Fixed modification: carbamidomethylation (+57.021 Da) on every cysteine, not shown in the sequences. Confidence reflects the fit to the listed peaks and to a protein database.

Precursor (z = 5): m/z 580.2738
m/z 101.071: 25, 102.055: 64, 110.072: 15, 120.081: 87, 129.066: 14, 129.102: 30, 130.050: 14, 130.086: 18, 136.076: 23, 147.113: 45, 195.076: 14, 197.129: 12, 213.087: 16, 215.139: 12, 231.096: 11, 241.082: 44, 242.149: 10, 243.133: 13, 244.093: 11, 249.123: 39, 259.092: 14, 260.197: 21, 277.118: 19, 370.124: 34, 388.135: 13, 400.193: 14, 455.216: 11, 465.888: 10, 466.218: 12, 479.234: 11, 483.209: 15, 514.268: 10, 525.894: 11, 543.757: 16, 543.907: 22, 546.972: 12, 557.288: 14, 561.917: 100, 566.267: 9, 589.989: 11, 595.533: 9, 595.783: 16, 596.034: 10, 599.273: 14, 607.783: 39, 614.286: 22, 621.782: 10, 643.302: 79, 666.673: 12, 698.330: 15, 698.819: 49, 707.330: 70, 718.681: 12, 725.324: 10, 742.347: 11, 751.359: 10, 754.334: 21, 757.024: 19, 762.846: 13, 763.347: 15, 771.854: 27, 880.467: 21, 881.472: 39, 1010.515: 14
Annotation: 147.11 [y1 +K]; 260.20 [y2 +L]; 557.29 [y4 +CH]; 479.23 [y7++ +ERD]; 543.76 [y8++ +E]; 607.78 [y9++ +Q]; 643.30 [y10++ +A]; 707.33 [y11++ +Q]; 771.85 [y12++ +E]; 718.68 [y17+++]; 757.02 [y18+++ +D]; 259.09 [b2 +EE]; 388.14 [b3 +E]; 621.78 [b10++]; 129.10 [y1-H2O]; 130.09 [y1-NH3]; 599.27 [y9-NH3++]; 698.33 [y11-H2O++]; 698.82 [y11-NH3++]; 762.85 [y12-H2O++]; 763.35 [y12-NH3++]; 241.08 [b2-H2O]; 370.12 [b3-H2O]; 483.21 [b4-H2O]; 102.06 [a1]; 231.10 [a2]; 215.14 [internal-EL-CO]; 242.15 [internal-LQ]; 243.13 [internal-EL]; 244.09 [internal-QD]; 400.19 [internal-RDQ]; 101.07 [immonium Q]; 110.07 [immonium H]
What it could be:
* EEELQDVRDQLEQAQEERDCHLK | 99%
Mods: only the fixed ones | Monoisotopic mass: 2896.3257 Da | Mass error: +2.4 ppm | Explained intensity: 56% | Cleavages seen: 14 of 22 | Neutral mass: 2896.333 Da

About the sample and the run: Organism of origin: Homo sapiens. Sample conditions: material: colorectal tissue, microdissected cells (FFPE); clinical group: adenoma. Proteins were cut into peptides with trypsin. Dissociation method: HCD.